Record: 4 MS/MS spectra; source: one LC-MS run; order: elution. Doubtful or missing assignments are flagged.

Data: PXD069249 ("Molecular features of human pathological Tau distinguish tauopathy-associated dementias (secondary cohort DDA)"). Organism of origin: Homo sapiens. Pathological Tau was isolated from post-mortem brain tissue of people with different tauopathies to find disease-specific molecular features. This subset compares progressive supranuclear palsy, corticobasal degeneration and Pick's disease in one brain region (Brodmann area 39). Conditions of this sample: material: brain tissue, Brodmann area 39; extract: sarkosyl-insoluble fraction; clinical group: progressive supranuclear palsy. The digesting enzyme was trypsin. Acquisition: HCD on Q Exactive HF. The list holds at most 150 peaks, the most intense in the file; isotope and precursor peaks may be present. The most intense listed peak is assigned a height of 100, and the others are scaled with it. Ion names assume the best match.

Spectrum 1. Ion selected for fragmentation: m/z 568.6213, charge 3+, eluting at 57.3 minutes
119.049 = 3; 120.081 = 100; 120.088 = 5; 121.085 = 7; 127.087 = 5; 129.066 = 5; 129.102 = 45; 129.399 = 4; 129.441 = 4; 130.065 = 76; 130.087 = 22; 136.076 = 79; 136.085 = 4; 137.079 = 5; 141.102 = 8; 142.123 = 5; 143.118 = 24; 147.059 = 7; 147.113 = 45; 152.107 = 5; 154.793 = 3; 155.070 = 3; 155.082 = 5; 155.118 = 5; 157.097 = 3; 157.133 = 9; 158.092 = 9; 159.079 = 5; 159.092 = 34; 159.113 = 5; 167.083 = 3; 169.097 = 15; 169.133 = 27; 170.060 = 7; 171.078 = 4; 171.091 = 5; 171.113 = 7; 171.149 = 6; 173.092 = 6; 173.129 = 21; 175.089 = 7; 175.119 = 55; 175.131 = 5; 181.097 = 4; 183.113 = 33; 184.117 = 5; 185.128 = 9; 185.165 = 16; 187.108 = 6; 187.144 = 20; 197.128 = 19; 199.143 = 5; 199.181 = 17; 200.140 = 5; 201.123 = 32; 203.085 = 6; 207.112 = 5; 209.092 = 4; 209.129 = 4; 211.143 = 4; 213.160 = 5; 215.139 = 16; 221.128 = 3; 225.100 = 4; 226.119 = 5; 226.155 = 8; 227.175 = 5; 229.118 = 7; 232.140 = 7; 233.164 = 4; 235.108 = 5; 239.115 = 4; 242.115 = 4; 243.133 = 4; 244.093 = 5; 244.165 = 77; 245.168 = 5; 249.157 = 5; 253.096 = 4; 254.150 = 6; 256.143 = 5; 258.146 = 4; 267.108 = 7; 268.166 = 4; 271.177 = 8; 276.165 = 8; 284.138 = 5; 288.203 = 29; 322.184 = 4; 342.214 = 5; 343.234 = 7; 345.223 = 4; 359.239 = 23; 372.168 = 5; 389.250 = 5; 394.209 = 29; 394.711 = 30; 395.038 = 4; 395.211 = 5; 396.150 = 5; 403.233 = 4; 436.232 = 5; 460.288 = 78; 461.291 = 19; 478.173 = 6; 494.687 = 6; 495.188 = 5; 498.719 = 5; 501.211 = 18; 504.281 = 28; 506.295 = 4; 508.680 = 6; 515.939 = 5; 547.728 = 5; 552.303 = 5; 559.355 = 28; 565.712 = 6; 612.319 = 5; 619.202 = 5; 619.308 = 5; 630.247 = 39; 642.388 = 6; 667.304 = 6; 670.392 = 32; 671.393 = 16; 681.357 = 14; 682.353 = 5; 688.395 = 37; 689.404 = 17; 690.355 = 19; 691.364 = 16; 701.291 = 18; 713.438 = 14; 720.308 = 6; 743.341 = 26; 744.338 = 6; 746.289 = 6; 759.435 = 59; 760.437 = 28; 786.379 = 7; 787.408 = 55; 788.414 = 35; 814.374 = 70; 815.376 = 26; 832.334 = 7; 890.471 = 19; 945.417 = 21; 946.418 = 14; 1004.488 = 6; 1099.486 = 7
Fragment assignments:
immonium F	120.081
immonium F isotope	121.085
y1-NH3	158.092
y1	175.119
a2	207.112
b2	235.108
y2-NH3	271.177
y2	288.203
y3-NH3	342.214
y3	359.239
b3	372.168
int. HEE	396.150
y4	460.288
y4 isotope	461.291
b4	501.211
y5	559.355
b5	630.247
y6-H2O	670.392
y6-H2O isotope	671.393
y6	688.395
y6 isotope	689.404
b6	743.341
b6 isotope	744.338
y7	759.435
y7 isotope	760.437
a7	786.379
b7	814.374
b7 isotope	815.376
y8	890.471
b8	945.417
b8 isotope	946.418
Call: FSHEEIAMAT(+27.99)VTALR
Match probability: 90%
Error: +4.2 ppm | Order not fixed by the main ion series: F1-S2

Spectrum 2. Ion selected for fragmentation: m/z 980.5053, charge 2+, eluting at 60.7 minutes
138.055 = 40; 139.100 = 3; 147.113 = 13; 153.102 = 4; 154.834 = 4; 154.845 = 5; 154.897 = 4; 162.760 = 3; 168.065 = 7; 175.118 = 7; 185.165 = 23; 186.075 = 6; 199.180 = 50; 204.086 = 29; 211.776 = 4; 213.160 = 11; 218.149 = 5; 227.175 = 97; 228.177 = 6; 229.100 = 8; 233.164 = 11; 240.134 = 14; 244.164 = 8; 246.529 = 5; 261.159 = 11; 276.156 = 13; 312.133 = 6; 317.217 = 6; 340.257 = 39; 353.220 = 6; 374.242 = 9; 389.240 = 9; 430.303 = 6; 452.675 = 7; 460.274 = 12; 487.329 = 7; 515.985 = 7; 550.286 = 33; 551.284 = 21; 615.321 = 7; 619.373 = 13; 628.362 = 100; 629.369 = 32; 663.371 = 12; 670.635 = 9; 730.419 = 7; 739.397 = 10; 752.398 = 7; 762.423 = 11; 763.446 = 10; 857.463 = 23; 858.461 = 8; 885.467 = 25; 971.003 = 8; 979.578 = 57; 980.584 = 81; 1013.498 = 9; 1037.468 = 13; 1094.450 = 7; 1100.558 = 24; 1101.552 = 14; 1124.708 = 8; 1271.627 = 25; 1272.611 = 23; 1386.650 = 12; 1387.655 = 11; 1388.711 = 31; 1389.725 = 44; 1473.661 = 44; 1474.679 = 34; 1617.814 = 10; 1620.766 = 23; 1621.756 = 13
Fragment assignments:
y1	147.113
a2	199.180
b2	227.175
b2 isotope	228.177
int. LF-CO	233.164
int. PAA	240.134
int. LF	261.159
y2	276.156
b3	340.257
int. PAAI	353.220
int. LLF	374.242
y3	389.240
y4	460.274
b4	487.329
y6	628.362
y6 isotope	629.369
y7-H2O	739.397
y9	885.467
y11	1100.558
y11 isotope	1101.552
y13	1271.627
y14	1386.650
y14 isotope	1387.655
y16	1620.766
y16 isotope	1621.756
Call: LLLFSDGNSQGAT(+27.99)PAAIEK
Match probability: 80%
Could also be: LLLFSDGNS(+27.99)QGATPAAIEK, probability 10%
The site of the modification is ambiguous.

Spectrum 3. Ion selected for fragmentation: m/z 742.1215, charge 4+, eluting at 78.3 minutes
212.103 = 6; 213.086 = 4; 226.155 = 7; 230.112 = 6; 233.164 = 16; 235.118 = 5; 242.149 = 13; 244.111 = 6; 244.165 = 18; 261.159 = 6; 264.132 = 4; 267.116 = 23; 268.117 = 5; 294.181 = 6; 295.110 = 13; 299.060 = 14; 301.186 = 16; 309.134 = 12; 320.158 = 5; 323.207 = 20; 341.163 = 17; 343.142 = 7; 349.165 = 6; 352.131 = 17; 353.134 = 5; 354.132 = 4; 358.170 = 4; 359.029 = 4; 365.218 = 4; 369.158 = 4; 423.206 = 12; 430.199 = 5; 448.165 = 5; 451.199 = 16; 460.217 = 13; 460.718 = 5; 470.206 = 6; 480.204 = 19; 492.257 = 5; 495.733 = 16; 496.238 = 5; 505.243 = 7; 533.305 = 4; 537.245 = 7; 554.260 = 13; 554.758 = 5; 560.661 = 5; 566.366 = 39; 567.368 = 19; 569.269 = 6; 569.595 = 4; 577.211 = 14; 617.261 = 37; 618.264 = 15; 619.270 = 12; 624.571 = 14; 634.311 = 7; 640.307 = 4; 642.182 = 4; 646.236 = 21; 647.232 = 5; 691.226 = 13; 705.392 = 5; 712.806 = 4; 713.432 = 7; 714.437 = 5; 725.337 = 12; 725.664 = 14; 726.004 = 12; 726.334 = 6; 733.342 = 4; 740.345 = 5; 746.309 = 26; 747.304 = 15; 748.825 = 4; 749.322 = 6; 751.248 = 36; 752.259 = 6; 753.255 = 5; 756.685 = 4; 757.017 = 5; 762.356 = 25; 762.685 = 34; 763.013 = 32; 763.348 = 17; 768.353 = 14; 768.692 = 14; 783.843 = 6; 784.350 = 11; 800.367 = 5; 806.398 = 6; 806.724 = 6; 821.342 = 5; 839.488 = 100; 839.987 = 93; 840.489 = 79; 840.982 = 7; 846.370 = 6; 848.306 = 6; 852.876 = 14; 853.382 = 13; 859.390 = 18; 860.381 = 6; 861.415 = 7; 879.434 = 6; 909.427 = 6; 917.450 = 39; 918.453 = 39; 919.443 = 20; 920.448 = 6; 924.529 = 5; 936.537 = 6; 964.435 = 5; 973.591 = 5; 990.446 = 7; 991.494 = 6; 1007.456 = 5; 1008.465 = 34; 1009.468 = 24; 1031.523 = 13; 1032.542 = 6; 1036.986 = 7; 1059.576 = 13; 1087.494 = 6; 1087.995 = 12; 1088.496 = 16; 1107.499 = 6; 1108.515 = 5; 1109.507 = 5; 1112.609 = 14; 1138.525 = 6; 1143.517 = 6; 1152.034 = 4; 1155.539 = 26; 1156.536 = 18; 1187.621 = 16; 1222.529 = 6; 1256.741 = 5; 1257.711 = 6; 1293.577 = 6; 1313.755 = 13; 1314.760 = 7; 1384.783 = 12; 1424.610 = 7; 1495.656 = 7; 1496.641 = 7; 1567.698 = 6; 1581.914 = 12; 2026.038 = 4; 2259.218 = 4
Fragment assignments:
y2-H2O	226.155
y2	244.165
int. PPV	294.181
int. PPK	323.207
int. C(+71.04)PA	343.142
int. APPV	365.218
int. C(+71.04)PP	369.158
b3	448.165
int. PAPPVA	533.305
int. PPC(+71.04)PA	537.245
y5	566.366
y5 isotope	567.368
b4	577.211
y6	713.432
y6 isotope	714.437
b5	751.248
y16²⁺	839.488
y16²⁺ isotope	839.987
y16²⁺ 2nd isotope	840.489
b6	848.306
y8	973.591
y11	1256.741
y12	1313.755
y12 isotope	1314.760
y13	1384.783
Call: C(+71.04)C(+71.04)VEC(+71.04)PPC(+71.04)PAPPVAGPSVFLFPPKPK as its M+1 isotope
Match probability: 90%
Order not fixed by the main ion series: C1-V3, P7-A10, P11-V13, P16-V18, F19-L20, P22-K24, P25-K26

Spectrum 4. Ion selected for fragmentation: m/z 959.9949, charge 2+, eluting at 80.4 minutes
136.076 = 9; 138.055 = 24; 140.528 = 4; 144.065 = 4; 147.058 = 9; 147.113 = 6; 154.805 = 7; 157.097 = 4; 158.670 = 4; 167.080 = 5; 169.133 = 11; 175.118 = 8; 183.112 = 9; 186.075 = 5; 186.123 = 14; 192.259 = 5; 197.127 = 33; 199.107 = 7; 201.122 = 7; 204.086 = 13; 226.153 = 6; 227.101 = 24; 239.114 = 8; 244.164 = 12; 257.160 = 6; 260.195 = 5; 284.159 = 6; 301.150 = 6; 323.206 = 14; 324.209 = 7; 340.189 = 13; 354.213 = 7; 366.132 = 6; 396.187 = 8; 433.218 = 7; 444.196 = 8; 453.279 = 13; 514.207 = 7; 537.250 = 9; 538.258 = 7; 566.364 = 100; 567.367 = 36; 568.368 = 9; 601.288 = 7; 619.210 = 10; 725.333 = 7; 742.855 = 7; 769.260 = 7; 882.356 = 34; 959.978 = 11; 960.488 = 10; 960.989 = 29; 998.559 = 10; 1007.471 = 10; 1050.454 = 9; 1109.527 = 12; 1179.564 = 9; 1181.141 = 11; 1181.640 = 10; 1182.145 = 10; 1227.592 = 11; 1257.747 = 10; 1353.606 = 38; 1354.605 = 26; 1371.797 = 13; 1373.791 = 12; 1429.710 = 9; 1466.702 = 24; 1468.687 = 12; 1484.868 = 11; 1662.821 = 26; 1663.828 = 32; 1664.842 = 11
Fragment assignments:
y1	147.113
b3	257.160
y2	260.195
int. ATQ	301.150
b4	354.213
b5	453.279
b6	566.364
b6 isotope	567.367
b6 2nd isotope	568.368
y12-NH3²⁺	725.333
y8	1007.471
y10	1179.564
y11	1353.606
y11 isotope	1354.605
y12	1466.702
y14	1662.821
y14 isotope	1663.828
y14 2nd isotope	1664.842
Call: AGKPVIC(+71.04)ATQMLES(+27.99)MIK
Match probability: 70%
Could also be: AGKPVIC(+71.04)AT(+27.99)QMLESMIK, probability 10%
The site of the modification is ambiguous.